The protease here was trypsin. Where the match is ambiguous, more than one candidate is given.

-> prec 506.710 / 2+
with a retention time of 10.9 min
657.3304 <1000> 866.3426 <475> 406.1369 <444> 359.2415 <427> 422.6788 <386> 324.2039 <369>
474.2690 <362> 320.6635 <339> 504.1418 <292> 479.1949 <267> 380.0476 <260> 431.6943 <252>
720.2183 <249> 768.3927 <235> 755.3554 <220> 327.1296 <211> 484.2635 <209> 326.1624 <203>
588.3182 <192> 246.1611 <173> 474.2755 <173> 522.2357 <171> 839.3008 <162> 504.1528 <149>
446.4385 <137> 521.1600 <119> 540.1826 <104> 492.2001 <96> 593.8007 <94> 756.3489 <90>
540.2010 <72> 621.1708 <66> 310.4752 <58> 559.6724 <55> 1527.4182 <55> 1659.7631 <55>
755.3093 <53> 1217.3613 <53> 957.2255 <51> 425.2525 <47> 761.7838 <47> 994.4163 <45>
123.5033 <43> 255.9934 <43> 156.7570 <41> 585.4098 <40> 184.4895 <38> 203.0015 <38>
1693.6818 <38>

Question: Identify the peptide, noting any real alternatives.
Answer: EQS(+79.97)NDIAR
Confidence in the match: high, 99%

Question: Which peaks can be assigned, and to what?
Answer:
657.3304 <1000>[y(6)-H3PO4] 866.3426 <475>[y(7)-NH3] 406.1369 <444>[?] 359.2415 <427>[y(3)] 422.6788 <386>[?] 324.2039 <369>[?]
474.2690 <362>[y(4)] 320.6635 <339>[?] 504.1418 <292>[?] 479.1949 <267>[?] 380.0476 <260>[?] 431.6943 <252>[?]
720.2183 <249>[?] 768.3927 <235>[?] 755.3554 <220>[?] 327.1296 <211>[b(3)-H3PO4] 484.2635 <209>[?] 326.1624 <203>[?]
588.3182 <192>[y(5)] 246.1611 <173>[?] 474.2755 <173>[?] 522.2357 <171>[?] 839.3008 <162>[?] 504.1528 <149>[?]
446.4385 <137>[?] 521.1600 <119>[?] 540.1826 <104>[?] 492.2001 <96>[?] 593.8007 <94>[?] 756.3489 <90>[?]
540.2010 <72>[?] 621.1708 <66>[?] 310.4752 <58>[?] 559.6724 <55>[?] 1527.4182 <55>[?] 1659.7631 <55>[?]
755.3093 <53>[y(6)] 1217.3613 <53>[?] 957.2255 <51>[?] 425.2525 <47>[?] 761.7838 <47>[?] 994.4163 <45>[?]
123.5033 <43>[?] 255.9934 <43>[?] 156.7570 <41>[?] 585.4098 <40>[?] 184.4895 <38>[?] 203.0015 <38>[?]
1693.6818 <38>[?]

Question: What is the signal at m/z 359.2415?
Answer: The identity of the m/z 359.2415 peak is y(3): the last 3 residues (IAR), charge 1+.

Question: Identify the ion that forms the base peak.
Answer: mz=657.3304; ion=y(6)-H3PO4; description=the last 6 residues (SNDIAR), charge 1+ after loss of phosphoric acid